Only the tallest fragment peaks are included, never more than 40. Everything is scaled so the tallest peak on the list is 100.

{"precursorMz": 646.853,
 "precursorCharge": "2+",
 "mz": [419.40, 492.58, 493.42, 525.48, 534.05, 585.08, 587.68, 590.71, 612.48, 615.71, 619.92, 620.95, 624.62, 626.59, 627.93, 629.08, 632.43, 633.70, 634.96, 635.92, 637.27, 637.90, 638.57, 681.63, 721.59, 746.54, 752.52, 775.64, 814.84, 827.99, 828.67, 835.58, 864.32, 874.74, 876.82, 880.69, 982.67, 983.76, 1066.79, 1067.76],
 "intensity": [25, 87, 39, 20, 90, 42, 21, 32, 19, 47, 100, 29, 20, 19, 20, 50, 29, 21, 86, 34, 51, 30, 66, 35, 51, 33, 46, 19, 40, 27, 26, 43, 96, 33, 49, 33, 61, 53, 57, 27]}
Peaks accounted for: 419.40 is y4, 681.63 is y6, 752.52 is y7, 880.69 is y8, 1066.79 is y9, 534.05 is y9++, 590.71 is y10++, 612.48 is b5, 775.64 is b6, 874.74 is b7, 637.90 is precursor-H2O++, 1067.76 is y9 iso1
Match: LLWQAYVSANK (high)
Molecular formula: C61H93N15O16
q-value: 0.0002
Protein's organism: Selaginella moellendorffii
Order taken from the database: S8-K11

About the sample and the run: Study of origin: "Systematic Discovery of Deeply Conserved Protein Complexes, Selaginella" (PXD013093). The sample was obtained from Selaginella moellendorffii. Recorded for this sample: run type: fraction series; material: green tissue; extract: native protein extract, size exclusion chromatography; fraction: SEC fraction 06. Digest: trypsin. The instrument was Orbitrap Fusion Lumos. Fragment tolerance: 0.5 m/z.